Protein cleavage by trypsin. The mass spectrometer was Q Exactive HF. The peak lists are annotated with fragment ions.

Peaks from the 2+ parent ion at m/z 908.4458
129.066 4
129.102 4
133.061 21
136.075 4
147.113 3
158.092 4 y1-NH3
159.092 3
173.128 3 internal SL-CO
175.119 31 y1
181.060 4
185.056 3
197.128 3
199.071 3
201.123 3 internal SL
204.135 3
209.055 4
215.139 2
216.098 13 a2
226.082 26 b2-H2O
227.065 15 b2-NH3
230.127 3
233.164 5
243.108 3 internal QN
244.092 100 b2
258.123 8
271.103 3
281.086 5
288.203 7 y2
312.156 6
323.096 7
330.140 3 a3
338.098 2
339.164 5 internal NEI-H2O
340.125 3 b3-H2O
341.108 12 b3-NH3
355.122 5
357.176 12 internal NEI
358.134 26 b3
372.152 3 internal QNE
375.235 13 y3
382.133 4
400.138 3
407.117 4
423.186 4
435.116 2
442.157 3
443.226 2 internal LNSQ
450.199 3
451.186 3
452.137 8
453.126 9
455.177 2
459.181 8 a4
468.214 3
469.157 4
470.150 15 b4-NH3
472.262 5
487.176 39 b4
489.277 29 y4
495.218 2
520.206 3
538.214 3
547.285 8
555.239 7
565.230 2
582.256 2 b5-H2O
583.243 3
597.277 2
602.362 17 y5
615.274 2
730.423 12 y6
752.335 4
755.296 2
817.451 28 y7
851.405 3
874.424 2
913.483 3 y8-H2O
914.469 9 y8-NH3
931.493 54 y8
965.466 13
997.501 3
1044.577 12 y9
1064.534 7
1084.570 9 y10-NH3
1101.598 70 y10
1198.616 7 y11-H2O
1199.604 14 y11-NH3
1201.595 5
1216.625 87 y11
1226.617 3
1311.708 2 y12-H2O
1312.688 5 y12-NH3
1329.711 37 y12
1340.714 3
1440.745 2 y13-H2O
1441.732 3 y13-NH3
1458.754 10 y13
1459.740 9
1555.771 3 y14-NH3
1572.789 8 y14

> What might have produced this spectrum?
DQNEIDGLNSQINSLR, 0.99

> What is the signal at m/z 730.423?
Ion y6 is the peak at m/z 730.423: the last 6 residues (QINSLR), charge 1+.